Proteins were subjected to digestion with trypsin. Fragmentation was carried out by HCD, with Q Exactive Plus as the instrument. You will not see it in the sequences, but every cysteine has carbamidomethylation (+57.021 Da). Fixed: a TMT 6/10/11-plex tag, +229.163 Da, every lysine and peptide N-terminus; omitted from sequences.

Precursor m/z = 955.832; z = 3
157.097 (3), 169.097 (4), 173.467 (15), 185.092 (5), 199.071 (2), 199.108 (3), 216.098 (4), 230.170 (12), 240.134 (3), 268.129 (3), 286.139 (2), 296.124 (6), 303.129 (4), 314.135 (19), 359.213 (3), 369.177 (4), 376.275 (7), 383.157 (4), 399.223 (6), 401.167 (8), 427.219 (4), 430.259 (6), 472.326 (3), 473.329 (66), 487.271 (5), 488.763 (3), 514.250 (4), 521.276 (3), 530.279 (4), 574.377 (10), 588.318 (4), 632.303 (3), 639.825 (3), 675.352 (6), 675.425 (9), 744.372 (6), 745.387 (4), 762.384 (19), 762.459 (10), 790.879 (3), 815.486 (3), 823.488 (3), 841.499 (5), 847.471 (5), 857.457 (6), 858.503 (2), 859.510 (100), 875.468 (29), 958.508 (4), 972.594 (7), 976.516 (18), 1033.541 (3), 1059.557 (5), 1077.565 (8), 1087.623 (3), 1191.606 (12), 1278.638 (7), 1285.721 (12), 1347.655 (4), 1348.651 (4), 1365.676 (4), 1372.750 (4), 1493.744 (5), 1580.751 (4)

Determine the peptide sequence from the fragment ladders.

A precursor at m/z 955.832 with charge 3+ means a neutral mass of 2864.474 Da.

The y ions, taken from the C-terminus, build up from water plus a proton (19.018):
y1 376.275: +357.257 = K(+229.16)
y2 473.329: +97.054 = P
y3 574.377: +101.048 = T
y4 675.425: +101.048 = T
y5 762.459: +87.034 = S
y6 859.510: +97.051 = P
y7 972.594: +113.084 = L/I
y8 1087.623: +115.029 = D
y10 1285.721: +198.098 = a gap consistent with P + T
y11 1372.750: +87.029 = S
Gap from the last y ion to MH+: 1492.73 = a gap that this step does not resolve

b series, read from the N-terminus, starting from a proton (1.007):
b1 359.213: +358.206 = E with the terminal +229.16
b2 487.271: +128.058 = Q
b3 588.318: +101.047 = T
b4 675.352: +87.034 = S
b5 762.384: +87.032 = S
b6 875.468: +113.084 = L/I
b7 976.516: +101.048 = T
b8 1077.565: +101.049 = T
b9 1191.606: +114.041 = N
b10 1278.638: +87.032 = S
b11 1365.676: +87.038 = S
b13 1580.751: +215.075 = a gap consistent with N + T, or Q + S

Given the precursor mass, the b ion at 1365.676 and the y ion at 1372.750 break bonds that are 128.06 apart: Q

These steps get as far as EQTSSLTTNSSQS[gap 198.098]DLPSTTPK, leaving the gaps open. L is written for L/I.

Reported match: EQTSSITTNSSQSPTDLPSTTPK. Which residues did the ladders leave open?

198.098 = PT (calculated 198.100)
Whole peptide: calculated 2864.466 Da, measured 2864.474.

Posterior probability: 99%
Identified fragments: y6 = 859.510, y2 = 473.329, b6 = 875.468, b5 = 762.384, int(PTD) = 314.135, b7 = 976.516, tag ion = 230.170, y10 = 1285.721, b9 = 1191.606, y3 = 574.377, y5 = 762.459, y4 = 675.425, int(SPTD) = 401.167, b8 = 1077.565, y1 = 376.275, b10 = 1278.638, y7 = 972.594, int(PTD-18) = 296.124, b6-18 = 857.457, b4 = 675.352, b5-18 = 744.372, y6^2+ = 430.259, int(LPST) = 399.223, a6 = 847.471, b2 = 487.271, int(SP) = 185.092, y6-18 = 841.499, b8-18 = 1059.557, int(TN) = 216.098, b3 = 588.318, b11 = 1365.676, int(PTDL) = 427.219, int(TNS) = 303.129, b7-18 = 958.508, b13 = 1580.751, y11 = 1372.750, b11-17 = 1348.651, b11-18 = 1347.655, int(SPT-18) = 268.129, int(PT) = 199.108, int(SP-28) = 157.097, y8 = 1087.623, b1 = 359.213, int(SPT) = 286.139